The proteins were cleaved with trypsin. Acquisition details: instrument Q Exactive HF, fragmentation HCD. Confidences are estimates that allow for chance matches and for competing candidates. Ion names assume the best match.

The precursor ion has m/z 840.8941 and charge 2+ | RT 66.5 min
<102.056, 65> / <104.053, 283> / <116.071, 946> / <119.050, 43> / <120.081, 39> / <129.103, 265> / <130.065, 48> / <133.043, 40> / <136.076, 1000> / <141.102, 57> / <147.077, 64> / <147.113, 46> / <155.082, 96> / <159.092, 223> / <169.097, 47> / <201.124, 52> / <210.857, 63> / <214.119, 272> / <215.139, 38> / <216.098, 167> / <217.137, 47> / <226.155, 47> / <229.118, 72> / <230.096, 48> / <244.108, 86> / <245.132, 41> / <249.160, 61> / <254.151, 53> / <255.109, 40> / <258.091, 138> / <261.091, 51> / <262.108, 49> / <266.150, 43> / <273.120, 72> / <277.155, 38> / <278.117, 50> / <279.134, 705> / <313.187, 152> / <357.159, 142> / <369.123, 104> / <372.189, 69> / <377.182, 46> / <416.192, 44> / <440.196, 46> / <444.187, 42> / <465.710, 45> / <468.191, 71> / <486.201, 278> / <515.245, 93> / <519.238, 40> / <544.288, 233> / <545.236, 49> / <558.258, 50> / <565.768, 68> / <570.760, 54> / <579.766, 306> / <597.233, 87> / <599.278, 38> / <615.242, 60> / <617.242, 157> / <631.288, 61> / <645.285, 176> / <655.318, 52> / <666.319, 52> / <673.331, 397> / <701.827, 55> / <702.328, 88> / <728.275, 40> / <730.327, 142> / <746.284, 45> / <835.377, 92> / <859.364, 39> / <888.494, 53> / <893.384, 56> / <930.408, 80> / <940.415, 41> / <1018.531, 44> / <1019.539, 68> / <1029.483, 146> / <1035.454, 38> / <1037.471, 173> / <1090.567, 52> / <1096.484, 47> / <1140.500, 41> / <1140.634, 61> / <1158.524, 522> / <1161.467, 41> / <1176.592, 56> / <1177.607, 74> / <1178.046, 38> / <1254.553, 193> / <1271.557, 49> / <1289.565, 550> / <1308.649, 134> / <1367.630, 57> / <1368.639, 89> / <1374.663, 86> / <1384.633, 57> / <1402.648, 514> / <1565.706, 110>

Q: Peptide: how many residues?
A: Its length is 14 residues.

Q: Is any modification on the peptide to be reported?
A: Yes. Reportable: carbamidomethylation on C8.

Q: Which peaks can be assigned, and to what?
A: y1 +P (116.07), y2 +Y (279.13), b5 (544.29), b6 +E (673.33), b8 +PC[Carbamidomethyl] (930.41), b8 2+ (465.71), b9 +V (1029.48), b9 2+ (515.25), b10 +E (1158.52), b10 2+ (579.77), b11 +M (1289.57), b11 2+ (645.29), b12 +L (1402.65), b12 2+ (701.83), b13 +Y (1565.71), y7-H2O (893.38), b6-H2O (655.32), b7-NH3 2+ (377.18), b10-H2O 2+ (570.76), b11-H2O (1271.56), b12-H2O (1384.63), a12 (1374.66), int VE-CO (201.12), int ML-CO (217.14), int VE (229.12), int PC[Carbamidomethyl]-CO (230.10), int GW (244.11), int ML (245.13), int LY-CO (249.16), int PC[Carbamidomethyl] (258.09), int EM (261.09), int LY (277.16), int PC[Carbamidomethyl]V (357.16), int TAGW (416.19), int AGWE (444.19), int EPC[Carbamidomethyl]V (486.20), int PC[Carbamidomethyl]VEM (617.24), int PC[Carbamidomethyl]VEML (730.33), immonium E (102.06), immonium M (104.05), immonium C(cam) (133.04), immonium Y (136.08), immonium W (159.09), b12 2+ M+1 (702.33)

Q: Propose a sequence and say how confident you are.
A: KTAGWEPC[Carbamidomethyl]VEMLYP, probability 0.99